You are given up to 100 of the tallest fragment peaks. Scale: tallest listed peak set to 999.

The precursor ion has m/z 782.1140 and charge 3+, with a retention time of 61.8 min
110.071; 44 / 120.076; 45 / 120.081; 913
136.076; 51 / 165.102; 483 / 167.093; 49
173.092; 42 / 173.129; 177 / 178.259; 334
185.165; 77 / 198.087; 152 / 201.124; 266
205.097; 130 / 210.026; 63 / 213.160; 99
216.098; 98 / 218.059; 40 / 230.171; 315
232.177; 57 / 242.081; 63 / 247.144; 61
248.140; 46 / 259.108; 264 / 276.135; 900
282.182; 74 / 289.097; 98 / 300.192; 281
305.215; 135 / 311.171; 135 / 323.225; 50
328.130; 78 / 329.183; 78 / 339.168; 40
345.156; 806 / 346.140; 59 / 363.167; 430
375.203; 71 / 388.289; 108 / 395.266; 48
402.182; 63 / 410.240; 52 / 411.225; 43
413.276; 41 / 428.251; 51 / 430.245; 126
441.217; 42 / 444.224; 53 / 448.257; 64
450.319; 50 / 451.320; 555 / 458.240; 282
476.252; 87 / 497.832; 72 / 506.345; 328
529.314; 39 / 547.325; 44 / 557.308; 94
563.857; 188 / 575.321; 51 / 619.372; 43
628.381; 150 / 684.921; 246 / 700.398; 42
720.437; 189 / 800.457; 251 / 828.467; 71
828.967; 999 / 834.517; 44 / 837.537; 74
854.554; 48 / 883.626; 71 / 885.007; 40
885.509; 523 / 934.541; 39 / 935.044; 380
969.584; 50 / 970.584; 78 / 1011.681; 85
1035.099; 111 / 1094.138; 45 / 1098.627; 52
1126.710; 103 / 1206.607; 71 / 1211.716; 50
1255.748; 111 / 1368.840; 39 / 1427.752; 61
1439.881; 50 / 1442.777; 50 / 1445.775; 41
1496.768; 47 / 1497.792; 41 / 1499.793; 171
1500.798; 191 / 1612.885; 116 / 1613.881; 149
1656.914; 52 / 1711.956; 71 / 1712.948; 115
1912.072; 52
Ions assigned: {"imm F": 120.081, "internal-SI-CO": 173.129, "internal-IV-CO": 185.165, "internal-QS-H2O": 198.087, "internal-SI": 201.124, "internal-IV": 213.160, "internal-QS": 216.098, "internal-GC(cam)": 218.059, "a2": 248.140, "b2-NH3": 259.108, "b2": 276.135, "internal-SIV-H2O": 282.182, "internal-GC(cam)A": 289.097, "internal-SIV": 300.192, "cleaved tag": 305.215, "internal-QSI-H2O": 311.171, "internal-QSI": 329.183, "b3-H2O": 345.156, "b3-NH3": 346.140, "b3": 363.167, "internal-IGC(cam)A": 402.182, "internal-SIVI": 413.276, "internal-QSIV": 428.251, "a4": 448.257, "y1": 451.320, "b4-H2O": 458.240, "b4": 476.252, "y3-NH3^2": 497.832, "y3^2": 506.345, "a5": 547.325, "b5-H2O": 557.308, "y4^2": 563.857, "b5": 575.321, "y5-H2O^2": 619.372, "y5^2": 628.381, "y6^2": 684.921, "y7^2": 720.437, "y8^2": 800.457, "y9^2": 828.967, "y2": 883.626, "y10^2": 885.509, "y11^2": 935.044, "y3": 1011.681, "y13^2": 1035.099, "y4": 1126.710, "y5": 1255.748, "y6": 1368.840, "y7": 1439.881, "y9": 1656.914}
Proposed peptide: FQSIVIGC(cam)ALEDQK(tmtpro)K(tmtpro)
Conf.: very high
Competing matches: n/a
Modifications: carbamidomethylation on C8, a TMTpro tag on K14 and a TMTpro tag on K15; Theoretical neutral mass: 2343.3117 Da; Explained intensity: 71%; Bond coverage: 13 of 14; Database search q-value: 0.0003; Taxon: Mus musculus; Observed mass: 2343.320 Da

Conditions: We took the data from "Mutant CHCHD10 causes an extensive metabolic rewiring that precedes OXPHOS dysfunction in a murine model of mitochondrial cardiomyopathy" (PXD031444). The sample was obtained from Mus musculus. The sample: material: heart. Enzyme used for proteolysis: trypsin. Spectra were recorded on Orbitrap Fusion Lumos using HCD fragmentation.